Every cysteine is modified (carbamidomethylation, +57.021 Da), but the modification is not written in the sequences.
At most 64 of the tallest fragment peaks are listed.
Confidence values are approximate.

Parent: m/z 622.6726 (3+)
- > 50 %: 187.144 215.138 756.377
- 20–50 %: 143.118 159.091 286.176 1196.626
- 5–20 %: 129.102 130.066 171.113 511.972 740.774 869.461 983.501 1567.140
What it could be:
- TIAVVWGGVNIPHSPYR | probable
Modifications: none
Formula: C87H132N24O22
Explained intensity: 87%
Cleavages seen: 6 of 16
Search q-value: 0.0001
Protein's organism: Homo sapiens
Precursor neutral mass: 1864.996 Da
Order not shown by the fragments: T1-I2, V4-W6, G7-V9, P12-R17
Annotation: 143.118 = AV-CO internal | 159.091 = immonium W | 171.113 = AV internal | 187.144 = a2 | 215.138 = b2 | 286.176 = b3 | 756.377 = y6 | 869.461 = y7 | 983.501 = y8 | 1196.626 = y11

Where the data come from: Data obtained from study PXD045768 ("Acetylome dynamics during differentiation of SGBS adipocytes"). The biological material was derived from Homo sapiens. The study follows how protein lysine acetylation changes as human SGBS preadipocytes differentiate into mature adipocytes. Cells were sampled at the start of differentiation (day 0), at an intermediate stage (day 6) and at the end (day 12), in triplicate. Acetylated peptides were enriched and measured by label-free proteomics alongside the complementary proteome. Sample details: strain: SGBS; material: differentiating adipocytes (cells); treatment: adipogenic differentiation; extract: acetyl-lysine immunoaffinity enriched peptides. Digestion enzyme: trypsin. Instrument = Q Exactive HF.